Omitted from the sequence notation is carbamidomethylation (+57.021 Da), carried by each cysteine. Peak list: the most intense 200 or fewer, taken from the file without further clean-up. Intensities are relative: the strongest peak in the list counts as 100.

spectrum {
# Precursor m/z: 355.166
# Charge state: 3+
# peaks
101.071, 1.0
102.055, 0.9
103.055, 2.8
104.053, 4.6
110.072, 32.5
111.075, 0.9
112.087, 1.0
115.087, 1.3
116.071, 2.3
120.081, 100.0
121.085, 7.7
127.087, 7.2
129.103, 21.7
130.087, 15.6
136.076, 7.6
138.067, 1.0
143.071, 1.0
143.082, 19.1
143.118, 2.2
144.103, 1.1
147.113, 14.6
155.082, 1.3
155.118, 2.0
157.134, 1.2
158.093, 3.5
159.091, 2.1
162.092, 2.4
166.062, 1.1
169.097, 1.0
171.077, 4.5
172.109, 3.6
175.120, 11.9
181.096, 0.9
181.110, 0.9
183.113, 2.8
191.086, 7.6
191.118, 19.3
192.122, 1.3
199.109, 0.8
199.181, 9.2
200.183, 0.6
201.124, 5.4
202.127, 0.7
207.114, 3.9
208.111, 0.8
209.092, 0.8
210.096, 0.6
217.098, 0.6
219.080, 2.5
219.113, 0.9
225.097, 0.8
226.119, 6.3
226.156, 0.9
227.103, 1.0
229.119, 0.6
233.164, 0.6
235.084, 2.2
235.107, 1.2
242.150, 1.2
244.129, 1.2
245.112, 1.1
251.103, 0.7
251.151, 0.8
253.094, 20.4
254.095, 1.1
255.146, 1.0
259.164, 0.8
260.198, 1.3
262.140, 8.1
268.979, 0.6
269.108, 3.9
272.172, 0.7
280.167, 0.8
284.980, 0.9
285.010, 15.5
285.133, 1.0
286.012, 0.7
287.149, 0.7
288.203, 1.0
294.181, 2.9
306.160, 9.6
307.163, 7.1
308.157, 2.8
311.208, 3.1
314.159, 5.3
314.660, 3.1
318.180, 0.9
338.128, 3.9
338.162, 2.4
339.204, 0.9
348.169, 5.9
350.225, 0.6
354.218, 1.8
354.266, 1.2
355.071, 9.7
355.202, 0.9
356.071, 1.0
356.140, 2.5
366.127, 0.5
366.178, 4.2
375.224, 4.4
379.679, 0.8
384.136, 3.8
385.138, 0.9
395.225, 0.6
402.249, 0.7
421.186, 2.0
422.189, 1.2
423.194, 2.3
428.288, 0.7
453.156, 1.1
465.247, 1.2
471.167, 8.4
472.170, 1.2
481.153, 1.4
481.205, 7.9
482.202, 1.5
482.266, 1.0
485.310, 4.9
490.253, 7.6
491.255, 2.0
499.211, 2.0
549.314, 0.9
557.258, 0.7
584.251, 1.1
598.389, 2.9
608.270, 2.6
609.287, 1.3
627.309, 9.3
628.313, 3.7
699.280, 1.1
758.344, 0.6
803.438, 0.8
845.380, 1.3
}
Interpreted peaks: 147.113 is y(1), 262.140 is y(2), 375.224 is y(3), 490.253 is y(4), 627.309 is y(5), 314.159 is y(5)++, 758.344 is y(6), 379.679 is y(6)++, 845.380 is y(7), 423.194 is y(7)++, 219.113 is b(2), 129.103 is y(1)-H2O, 130.087 is y(1)-NH3, 244.129 is y(2)-H2O, 245.112 is y(2)-NH3, 191.118 is a(2), 191.086 is int(SM-CO), 201.124 is int(DI-CO), 207.114 is int(FS-CO), 217.098 is int(FS-H2O), 219.080 is int(SM), 225.097 is int(HD-CO), 229.119 is int(DI), 235.107 is int(FS), 253.094 is int(HD), 269.108 is int(MH), 338.128 is int(SMH-H2O), 356.140 is int(SMH), 366.178 is int(HDI), 384.136 is int(MHD), 471.167 is int(SMHD), 481.205 is int(HDID), 104.053 is immonium M, 110.072 is immonium H, 120.081 is immonium F, 111.075 is immonium H isotope, 121.085 is immonium F isotope, 192.122 is a(2) isotope, 202.127 is int(DI-CO) isotope, 254.095 is int(HD) isotope, 314.660 is y(5)++ isotope, 385.138 is int(MHD) isotope, 472.170 is int(SMHD) isotope, 491.255 is y(4) isotope, 628.313 is y(5) isotope
Match: AFSMHDIDK, 99%
Modifications: none
Chemical formula: C46H70N12O15S
Monoisotopic mass: 1062.4804 Da
Protein: Arginase (aga-1, P33280)
Species: Neurospora crassa
Order not shown by the fragments: A1-F2

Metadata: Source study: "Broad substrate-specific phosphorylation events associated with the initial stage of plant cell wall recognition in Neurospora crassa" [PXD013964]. The biological material was derived from Neurospora crassa. Experimental condition: strain: FGSC 2489; genotype: wild type; medium: Vogel's salts, pre-grown on 2% sucrose; treatment: cellobiose; dose: 0.5%; time: 2 minute. Digestion of the proteins employed trypsin. Spectrometer: Q Exactive.